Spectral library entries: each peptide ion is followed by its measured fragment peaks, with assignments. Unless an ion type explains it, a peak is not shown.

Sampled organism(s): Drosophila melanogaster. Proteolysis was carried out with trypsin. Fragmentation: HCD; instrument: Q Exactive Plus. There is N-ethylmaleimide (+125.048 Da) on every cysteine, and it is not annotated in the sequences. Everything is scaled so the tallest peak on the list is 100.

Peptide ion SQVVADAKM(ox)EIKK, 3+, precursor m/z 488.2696
1049.566=8 y9
978.537=7 y8
679.872=12 y12-NH3++
624.355=70 y11++
592.357=8 y11-CH4SO++
574.819=27 y10++
542.822=9 y10-CH4SO++
525.286=27 y9++
464.732=32 b9-H2O++
432.254=18 y7++
385.209=8 int VVAD
315.166=10 b3
216.098=73 b2
199.072=12 b2-NH3
147.113=47 y1
130.086=24 y1-NH3
129.103=100 y1-H2O
102.055=13 immonium E
101.071=8 immonium Q
Est. probability: 99%